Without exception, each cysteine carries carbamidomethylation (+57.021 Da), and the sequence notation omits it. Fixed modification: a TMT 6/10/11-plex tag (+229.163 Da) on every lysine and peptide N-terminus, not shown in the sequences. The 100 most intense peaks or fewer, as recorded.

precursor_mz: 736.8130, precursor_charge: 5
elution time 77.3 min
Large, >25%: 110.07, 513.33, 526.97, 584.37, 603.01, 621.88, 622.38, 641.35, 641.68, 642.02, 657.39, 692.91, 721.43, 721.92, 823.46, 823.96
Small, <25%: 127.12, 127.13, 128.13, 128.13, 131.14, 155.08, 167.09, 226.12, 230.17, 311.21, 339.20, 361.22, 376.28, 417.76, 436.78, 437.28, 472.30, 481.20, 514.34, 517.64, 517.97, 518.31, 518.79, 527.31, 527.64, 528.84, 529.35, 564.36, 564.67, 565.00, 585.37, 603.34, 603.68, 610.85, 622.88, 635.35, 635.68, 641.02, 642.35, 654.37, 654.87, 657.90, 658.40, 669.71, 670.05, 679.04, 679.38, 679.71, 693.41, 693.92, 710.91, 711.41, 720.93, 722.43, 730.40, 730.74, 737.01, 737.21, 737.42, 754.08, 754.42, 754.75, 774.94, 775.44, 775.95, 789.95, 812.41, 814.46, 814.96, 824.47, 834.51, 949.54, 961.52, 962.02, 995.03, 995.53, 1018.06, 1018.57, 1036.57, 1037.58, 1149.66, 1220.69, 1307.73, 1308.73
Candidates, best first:
#1 KVADALAN(deam)AAGHLDDLPGALSALSDLHAHK | firm
Elemental formula: C154[13C]12H270N41[15N]3O49 | Precursor error: -0.4 ppm | Bonds covered: 25 of 29 | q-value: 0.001 | Residues whose order the peaks leave open: K1-D4, G11-H12
Fragment ions: 376.28 -> y1; 513.33 -> y2; 584.37 -> y3; 721.43 -> y4; 361.22 -> y4²⁺; 834.51 -> y5; 417.76 -> y5²⁺; 949.54 -> y6; 1036.57 -> y7; 518.79 -> y7²⁺; 1149.66 -> y8; 1220.69 -> y9; 610.85 -> y9²⁺; 1307.73 -> y10; 654.37 -> y10²⁺; 710.91 -> y11²⁺; 774.94 -> y13²⁺; 823.46 -> y14²⁺; 995.03 -> y17²⁺; 436.78 -> b4²⁺; 472.30 -> b5²⁺; 528.84 -> b6²⁺; 564.36 -> b7²⁺; 621.88 -> b8²⁺; 657.39 -> b9²⁺; 692.91 -> b10²⁺; 789.95 -> b12²⁺; 526.97 -> b12³⁺; 564.67 -> b13³⁺; 603.01 -> b14³⁺; 961.52 -> b15²⁺; 641.35 -> b15³⁺; 1018.06 -> b16²⁺; 679.04 -> b16³⁺; 730.40 -> b18³⁺; 754.08 -> b19³⁺; 814.46 -> y14-H2O²⁺; 155.08 -> int PG; 226.12 -> int PGA; 339.20 -> int LPGA; 481.20 -> int HLDD; 110.07 -> immonium H; 230.17 -> tag ion; 127.12 -> tag reporter; 127.13 -> tag reporter; 128.13 -> tag reporter; 128.13 -> tag reporter; 131.14 -> tag reporter; 437.28 -> b4²⁺+i; 514.34 -> y2+i; 527.31 -> b12³⁺+i; 527.64 -> b12³⁺+2i; 529.35 -> b6²⁺+i; 565.00 -> b13³⁺+i; 585.37 -> y3+i; 603.34 -> b14³⁺+i; 603.68 -> b14³⁺+2i; 622.38 -> b8²⁺+i; 622.88 -> b8²⁺+2i; 641.68 -> b15³⁺+i; 642.02 -> b15³⁺+2i; 642.35 -> b15³⁺+3i; 654.87 -> y10²⁺+i; 657.90 -> b9²⁺+i; 658.40 -> b9²⁺+2i; 679.38 -> b16³⁺+i; 679.71 -> b16³⁺+2i; 693.41 -> b10²⁺+i; 693.92 -> b10²⁺+2i; 711.41 -> y11²⁺+i; 722.43 -> y4+i; 730.74 -> b18³⁺+i; 754.42 -> b19³⁺+i; 754.75 -> b19³⁺+2i; 775.44 -> y13²⁺+i; 814.96 -> y14-H2O²⁺+i; 823.96 -> y14²⁺+i; 824.47 -> y14²⁺+2i; 962.02 -> b15²⁺+i; 995.53 -> y17²⁺+i; 1018.57 -> b16²⁺+i; 1037.58 -> y7+i; 1308.73 -> y10+i

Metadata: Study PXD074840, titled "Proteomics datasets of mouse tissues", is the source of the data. The sample derives from Mus musculus. The sample: strain: C57BL/6N; sex: male and female mixed in TMT set. Digestion enzyme: trypsin. The fragmentation method was HCD, and the measurements were made on Orbitrap Exploris 240.